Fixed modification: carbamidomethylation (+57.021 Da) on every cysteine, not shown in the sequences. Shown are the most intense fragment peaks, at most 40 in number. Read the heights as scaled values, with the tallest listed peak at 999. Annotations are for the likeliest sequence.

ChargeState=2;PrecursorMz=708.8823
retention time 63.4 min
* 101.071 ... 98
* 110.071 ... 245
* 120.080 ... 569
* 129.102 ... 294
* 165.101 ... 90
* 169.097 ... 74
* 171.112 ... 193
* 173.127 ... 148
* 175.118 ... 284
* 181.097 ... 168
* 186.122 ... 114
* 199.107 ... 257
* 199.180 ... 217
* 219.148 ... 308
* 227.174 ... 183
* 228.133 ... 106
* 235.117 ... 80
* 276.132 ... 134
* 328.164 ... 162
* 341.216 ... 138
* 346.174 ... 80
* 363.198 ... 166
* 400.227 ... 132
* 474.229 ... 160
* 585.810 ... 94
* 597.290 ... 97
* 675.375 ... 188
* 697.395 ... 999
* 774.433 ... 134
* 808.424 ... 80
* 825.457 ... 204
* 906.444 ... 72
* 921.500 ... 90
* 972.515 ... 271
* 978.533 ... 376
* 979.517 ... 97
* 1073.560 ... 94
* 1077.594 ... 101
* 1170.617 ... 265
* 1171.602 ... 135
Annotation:
175.118  y1
400.227  y3
697.395  y6
825.457  y7
972.515  y8
1073.560  y9
1170.617  y10
585.810  y10 2+
808.424  y7-NH3
219.148  a2
171.112  internal PT-CO
181.097  internal PT-H2O
199.107  internal PT
276.132  internal FQ
328.164  internal PTF-H2O
346.174  internal PTF
474.229  internal PTFQ
101.071  immonium Q
120.080  immonium F
Ranked matches: {"FVPTFQPSLPQR": "99%"}
Chemical formula: C67H101N17O17
Monoisotopic mass: 1415.7561 Da
Bonds covered: 7 of 11
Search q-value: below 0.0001

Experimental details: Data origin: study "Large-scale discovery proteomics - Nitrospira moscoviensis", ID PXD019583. Sample source (organism): Nitrospira moscoviensis. The peptides result from digestion with trypsin. The mass spectrometer used for acquisition was Q Exactive.